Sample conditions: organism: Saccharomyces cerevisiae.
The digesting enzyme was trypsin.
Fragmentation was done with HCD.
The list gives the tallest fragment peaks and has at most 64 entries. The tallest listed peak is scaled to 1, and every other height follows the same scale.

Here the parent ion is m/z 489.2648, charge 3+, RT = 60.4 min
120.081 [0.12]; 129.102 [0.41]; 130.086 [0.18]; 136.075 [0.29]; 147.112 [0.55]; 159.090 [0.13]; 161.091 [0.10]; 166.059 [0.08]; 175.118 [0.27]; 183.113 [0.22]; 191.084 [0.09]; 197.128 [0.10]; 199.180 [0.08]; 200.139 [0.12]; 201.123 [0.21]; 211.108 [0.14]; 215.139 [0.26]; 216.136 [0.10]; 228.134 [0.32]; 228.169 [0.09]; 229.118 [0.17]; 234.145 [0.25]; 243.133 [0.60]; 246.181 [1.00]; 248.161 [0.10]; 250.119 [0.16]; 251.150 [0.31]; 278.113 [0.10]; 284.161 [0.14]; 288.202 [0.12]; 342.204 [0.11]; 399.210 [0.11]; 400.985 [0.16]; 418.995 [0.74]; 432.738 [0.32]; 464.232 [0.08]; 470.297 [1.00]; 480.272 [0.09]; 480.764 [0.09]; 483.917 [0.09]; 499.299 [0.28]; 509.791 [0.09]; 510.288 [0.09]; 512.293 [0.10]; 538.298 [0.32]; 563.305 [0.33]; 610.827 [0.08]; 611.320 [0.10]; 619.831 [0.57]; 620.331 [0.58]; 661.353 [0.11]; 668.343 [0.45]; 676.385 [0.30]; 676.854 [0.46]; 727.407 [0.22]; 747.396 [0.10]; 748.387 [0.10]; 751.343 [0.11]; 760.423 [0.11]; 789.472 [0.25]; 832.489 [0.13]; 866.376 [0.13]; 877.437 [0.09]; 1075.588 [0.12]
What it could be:
1. LNYGWDKKNISK | 0.99
PTMs: none
Formula: C67H104N18O19
Calculated monoisotopic mass: 1464.7725 Da
Matched intensity: 37%
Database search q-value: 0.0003
Observed mass: 1464.773 Da
Explained peaks: 147.11 (y1), 234.15 (y2), 832.49 (y7), 509.79 (y8^2), 1075.59 (y9), 538.30 (y9^2), 619.83 (y10^2), 676.85 (y11^2), 228.13 (b2), 129.10 (y1-H2O), 130.09 (y1-NH3), 216.14 (y2-H2O), 610.83 (y10-H2O^2), 611.32 (y10-NH3^2), 668.34 (y11-NH3^2), 211.11 (b2-NH3), 200.14 (a2), 136.08 (Y immonium), 159.09 (W immonium), 510.29 (y8^2 13C), 620.33 (y10^2 13C)